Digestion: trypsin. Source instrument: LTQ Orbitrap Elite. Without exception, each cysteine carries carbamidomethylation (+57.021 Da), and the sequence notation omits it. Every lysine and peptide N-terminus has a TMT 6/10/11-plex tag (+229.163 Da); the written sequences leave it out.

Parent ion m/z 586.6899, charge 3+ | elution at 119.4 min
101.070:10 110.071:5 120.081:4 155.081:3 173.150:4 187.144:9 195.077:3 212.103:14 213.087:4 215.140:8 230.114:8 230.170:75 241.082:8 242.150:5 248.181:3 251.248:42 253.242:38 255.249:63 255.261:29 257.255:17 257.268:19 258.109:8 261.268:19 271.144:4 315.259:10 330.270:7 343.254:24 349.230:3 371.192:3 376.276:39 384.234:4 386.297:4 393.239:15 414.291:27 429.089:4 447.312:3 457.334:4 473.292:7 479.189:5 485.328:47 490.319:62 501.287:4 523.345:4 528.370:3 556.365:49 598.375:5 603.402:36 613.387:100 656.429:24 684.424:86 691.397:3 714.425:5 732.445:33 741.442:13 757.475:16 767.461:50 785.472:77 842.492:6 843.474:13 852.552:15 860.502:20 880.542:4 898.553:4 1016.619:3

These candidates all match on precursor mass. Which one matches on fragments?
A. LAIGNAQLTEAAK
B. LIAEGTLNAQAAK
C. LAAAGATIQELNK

Selected: C, LAAAGATIQELNK. For the b and y ions, the match counts are 4 for A, 4 for B and 13 for C.

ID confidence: secure
Annotated peaks:
101.070 immonium Q
187.144 int. TI-CO
212.103 int. GAT-H2O
215.140 int. TI
230.114 int. GAT
230.170 cleaved tag
242.150 int. IQ
258.109 int. QE
315.259 a1+
343.254 b1+
371.192 int. IQE
376.276 y1+
386.297 a2+
414.291 b2+
457.334 a3+
473.292 y2-NH3+
485.328 b3+
490.319 y2+
528.370 a4+
556.365 b4+
603.402 y3+
613.387 b5+
656.429 a6+
684.424 b6+
732.445 y4+
757.475 a7+
767.461 b7-H2O+
785.472 b7+
842.492 y5-H2O+
843.474 y5-NH3+
860.502 y5+
880.542 b8-H2O+
898.553 b8+